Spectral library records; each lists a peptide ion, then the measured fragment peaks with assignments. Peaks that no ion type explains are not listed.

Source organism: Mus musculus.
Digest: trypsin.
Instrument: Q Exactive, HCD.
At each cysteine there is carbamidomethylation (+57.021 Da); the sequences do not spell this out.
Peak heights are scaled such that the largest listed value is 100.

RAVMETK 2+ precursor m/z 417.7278
72.082/11 imm V
74.061/23 imm T
84.045/17 imm E-H2O
84.082/71 imm K-NH3
101.108/6 imm K
102.056/15 imm E
104.054/7 imm M
112.088/2 imm R-NH3
129.103/100 y1-H2O
129.113/2 a1
130.087/46 y1-NH3
147.113/68 y1
230.151/17 y2-H2O
248.161/93 y2
327.214/10 b3
344.672/2 b6(2+)
359.195/5 y3-H2O
409.215/16 prec-NH3(2+)
430.260/4 a4
458.257/20 b4
559.300/19 a5
570.276/2 b5-NH3
587.298/44 b5
688.339/4 b6
Certainty: 85%

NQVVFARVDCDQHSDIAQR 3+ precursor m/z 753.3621
175.119/13 y1
225.099/4 b2-H2O
226.083/27 b2-NH3
243.110/75 b2
325.152/6 b3-NH3
342.178/39 b3
413.715/13 y7(2+)
441.248/5 b4
468.736/12 y8-H2O(2+)
469.230/20 y8-NH3(2+)
477.741/5 y8(2+)
487.299/23 y4
602.331/5 y5
615.271/11 y10(2+)
672.666/6 y17(3+)
689.359/35 y6
747.359/12 prec-H2O(3+)
747.689/54 prec-NH3(3+)
785.375/6 b13(2+)
826.419/14 y7
835.892/14 y14(2+)
886.393/6 b15(2+)
900.914/10 y15-NH3(2+)
909.422/53 y15(2+)
954.478/14 y8
958.957/100 y16(2+)
999.991/5 y17-NH3(2+)
1008.492/88 y17(2+)
1029.556/6 b9
1304.610/15 b11
1432.670/11 b12
Certainty: 99%

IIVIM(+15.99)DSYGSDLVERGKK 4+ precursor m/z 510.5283
147.113/34 y1
199.181/58 a2
227.176/35 b2
260.088/7 int. GSD
326.244/28 b3
350.102/6 int. M(+15.99)DS
360.196/11 int. VIM(+15.99)
376.154/8 int. IM(+15.99)D
415.268/11 y7(2+)
439.330/16 b4
471.267/9 int. ERGK
472.783/10 y8(2+)
473.279/7 int. IVIM(+15.99)
516.303/14 y9(2+)
535.807/19 y10-H2O(2+)
544.808/100 y10(2+)
586.366/10 b5
617.380/14 y5
626.341/74 y11(2+)
669.854/17 y12(2+)
701.398/6 b6
716.443/21 y6
718.363/13 y13-H2O(2+)
727.367/24 y13(2+)
768.890/9 y14-CH4SO(2+)
770.410/8 b7-H2O
800.887/23 y14(2+)
829.533/13 y7
Certainty: 99%

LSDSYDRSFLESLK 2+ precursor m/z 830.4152
120.081/11 imm F
129.103/45 y1-H2O
130.087/22 y1-NH3
136.076/100 imm Y
147.113/48 y1
173.129/10 a2
201.124/8 b2
260.198/13 y2
347.229/29 y3
390.203/10 int. FLE
476.269/8 y4
589.357/4 y5
657.306/3 b11(2+)
672.845/47 y11(2+)
691.816/9 b12-H2O(2+)
700.821/7 b12(2+)
730.358/7 y12(2+)
773.873/12 y13(2+)
821.409/30 prec-H2O(2+)
823.455/4 y7
979.560/10 y8
1071.480/10 b9
1184.557/15 b10
1313.602/27 b11
1372.646/3 a12
1382.632/10 b12-H2O
1383.608/3 b12-NH3
1400.643/22 b12
1513.727/22 b13
Certainty: 99%

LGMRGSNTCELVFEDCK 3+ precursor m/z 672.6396
143.119/6 a2
147.113/45 y1
307.144/44 y2
409.208/11 b8(2+)
422.169/19 y3
544.735/14 b10-H2O(2+)
545.229/6 b10-NH3(2+)
551.214/25 y4
553.739/29 b10(2+)
610.284/13 b11(2+)
698.282/100 y5
716.351/17 b7
797.350/53 y6
817.401/20 b8
910.436/28 y7
1039.479/15 y8
1106.479/40 b10
1219.551/18 b11
Certainty: 99%

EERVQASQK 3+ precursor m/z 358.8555
84.045/100 imm E-H2O
84.082/35 imm K-NH3
101.072/47 imm Q
102.056/11 a1
112.088/5 imm R-NH3
129.103/47 y1-H2O
130.087/18 y1-NH3
147.113/43 y1
199.096/12 b3-H2O(2+)
241.083/5 b2-H2O
257.162/7 y2-H2O
258.145/18 y2-NH3
269.125/6 int. QAS-H2O
272.149/4 y5-H2O(2+)
275.172/7 y2
287.134/4 int. QAS
312.658/3 b5-H2O(2+)
345.178/4 y3-NH3
362.204/27 y3
397.184/92 b3-H2O
408.739/6 y7(2+)
415.234/8 y4-H2O
433.242/37 y4
464.254/3 y8-H2O(2+)
473.259/5 y8(2+)
496.252/45 b4-H2O
513.279/31 int. ERVQ
543.291/3 y5-H2O
544.274/39 y5-NH3
561.300/4 y5
624.311/10 b5-H2O
Certainty: 99%